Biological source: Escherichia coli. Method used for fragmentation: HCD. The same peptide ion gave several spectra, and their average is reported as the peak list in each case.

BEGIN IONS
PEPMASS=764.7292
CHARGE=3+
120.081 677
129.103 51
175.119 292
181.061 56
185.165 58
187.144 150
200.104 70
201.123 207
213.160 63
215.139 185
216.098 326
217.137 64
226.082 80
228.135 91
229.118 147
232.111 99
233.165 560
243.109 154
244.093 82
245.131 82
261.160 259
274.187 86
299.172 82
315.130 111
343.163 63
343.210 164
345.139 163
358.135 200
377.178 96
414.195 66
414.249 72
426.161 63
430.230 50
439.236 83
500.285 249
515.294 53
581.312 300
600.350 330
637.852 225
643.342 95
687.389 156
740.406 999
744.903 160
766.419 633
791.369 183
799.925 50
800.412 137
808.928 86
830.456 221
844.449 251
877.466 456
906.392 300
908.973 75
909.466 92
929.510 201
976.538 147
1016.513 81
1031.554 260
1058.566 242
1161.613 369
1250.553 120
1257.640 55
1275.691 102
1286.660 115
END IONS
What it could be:
1. FLSQEAQDVIGQVHPQTAPAR | 99%
Mods: none | Explained intensity: 61% | Cleavages seen: 15 of 20 | Source protein: Arginine N-succinyltransferase (astA, P0AE37) | Order taken from the database: F1-L2, S3-Q4, G11-Q12, P15-Q16, P19-A20
Fragment matches:
| m/z | ion |
|---|---|
| 740.41 | y7 |
| 120.08 | immonium F |
| 233.17 | a2 |
| 877.47 | y8 |
| 1161.61 | y11 |
| 216.10 | int SQ |
| 581.31 | y11^2 |
| 175.12 | y1 |
| 261.16 | b2 |
| 844.45 | y16^2 |
| 637.85 | y12^2 |
| 201.12 | int LS |
| 343.21 | y3 |
| 345.14 | int SQE |
| 744.90 | y14^2 |
| 687.39 | y13^2 |
| 976.54 | y9 |
| 800.41 | y15-NH3^2 |
| 315.13 | int AQD |
| 909.47 | y17^2 M+1 |
| 228.14 | int QV |
| 808.93 | y15^2 |
| 439.24 | y8^2 |
| 299.17 | int IGQ |
| 244.09 | int QD |
| 1016.51 | y19^2 |
| 908.97 | y17^2 |
| 414.25 | y4 |
| 200.10 | int AQ |
| 414.20 | int AQDV |
| 343.16 | int QDV |
| 213.16 | int VI |
| 185.17 | int VI-CO |
| 515.29 | y5 |
| 430.23 | y8-H2O^2 |
| 799.93 | y15-H2O^2 |